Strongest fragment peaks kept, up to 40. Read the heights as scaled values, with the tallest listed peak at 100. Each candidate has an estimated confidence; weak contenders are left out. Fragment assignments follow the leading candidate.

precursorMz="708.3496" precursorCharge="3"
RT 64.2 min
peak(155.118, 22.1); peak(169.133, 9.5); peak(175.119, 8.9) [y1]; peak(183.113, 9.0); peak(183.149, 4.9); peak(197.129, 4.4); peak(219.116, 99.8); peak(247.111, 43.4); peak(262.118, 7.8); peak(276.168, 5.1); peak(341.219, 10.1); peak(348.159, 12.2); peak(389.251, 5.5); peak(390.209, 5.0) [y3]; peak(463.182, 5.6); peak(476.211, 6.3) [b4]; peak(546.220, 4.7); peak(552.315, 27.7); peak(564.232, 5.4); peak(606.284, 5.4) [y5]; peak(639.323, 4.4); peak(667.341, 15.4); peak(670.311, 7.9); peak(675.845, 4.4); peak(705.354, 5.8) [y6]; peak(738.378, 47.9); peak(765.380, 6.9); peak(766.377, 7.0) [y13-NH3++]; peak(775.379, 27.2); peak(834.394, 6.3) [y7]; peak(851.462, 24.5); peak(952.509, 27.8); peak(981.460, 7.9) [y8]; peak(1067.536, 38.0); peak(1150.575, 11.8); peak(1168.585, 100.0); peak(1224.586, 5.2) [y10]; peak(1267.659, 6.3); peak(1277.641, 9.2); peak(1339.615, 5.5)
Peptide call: VDFNVPLNDKFEVTDTNR
Probability: 0.90
Alternatives: none found
Theoretical neutral mass: 2122.0331 Da; Share of listed intensity explained: 9%; Bonds covered: 8 of 17; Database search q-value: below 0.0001; Observed mass: 2122.027 Da; Order not fixed by the main ion series: V1-N4, V5-N8, D9-K10, T14-D15, T16-N17

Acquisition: Biological source: Maribacter sp. MAR_2009_72. The study asks how particle-associated Maribacter strains degrade laminarin without a canonical polysaccharide utilization locus. Maribacter sp. MAR_2009_72 was grown on limiting casamino acids alone or with added laminarin, glucose or galactose, in triplicate cultures, and whole-cell proteomes were compared. The sample: strain: MAR_2009_72 (DSM 29384); material: cells; medium: HaHa_100V with 0.3 g/L casamino acids; treatment: galactose; dose: 2 g/L; time: harvest at OD600 0.25. Protease for the digest: trypsin. Fragment spectra were generated by HCD and measured on Q Exactive HF.